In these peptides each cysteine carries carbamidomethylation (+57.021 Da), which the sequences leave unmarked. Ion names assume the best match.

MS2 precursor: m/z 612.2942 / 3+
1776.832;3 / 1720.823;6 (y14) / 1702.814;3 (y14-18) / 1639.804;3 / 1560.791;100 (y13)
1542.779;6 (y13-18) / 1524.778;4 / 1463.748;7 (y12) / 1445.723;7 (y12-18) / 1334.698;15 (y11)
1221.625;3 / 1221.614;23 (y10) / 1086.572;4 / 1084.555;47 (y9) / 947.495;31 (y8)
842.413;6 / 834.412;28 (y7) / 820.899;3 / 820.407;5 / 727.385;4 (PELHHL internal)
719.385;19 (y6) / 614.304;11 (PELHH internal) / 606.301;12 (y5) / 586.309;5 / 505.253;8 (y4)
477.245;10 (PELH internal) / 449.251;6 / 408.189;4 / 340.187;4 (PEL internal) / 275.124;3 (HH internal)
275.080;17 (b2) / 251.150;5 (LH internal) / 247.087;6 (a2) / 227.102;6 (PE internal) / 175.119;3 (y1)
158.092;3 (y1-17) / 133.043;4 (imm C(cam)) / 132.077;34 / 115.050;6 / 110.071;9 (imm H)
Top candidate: NCPELHHLDLTGCLR
Match probability: 0.99
PTMs: only the fixed ones
Molecular formula: C76H123N25O24S2
Monoisotopic mass: 1833.8614 Da
Precursor error: -0.4 ppm
Intensity explained: 82%
Observed mass: 1833.861 Da
Order not fixed by the main ion series: G12-L14

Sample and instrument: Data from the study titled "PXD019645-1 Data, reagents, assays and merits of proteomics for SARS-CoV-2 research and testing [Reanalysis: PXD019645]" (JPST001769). Cell line proteomes, likely fractionated for deep coverage and in part stable isotope labelled; LC-MS/MS on Orbitrap Fusion Lumos; reprocessed with MaxQuant. The digestion used trypsin. Measurements were performed with Orbitrap Fusion Lumos as the instrument.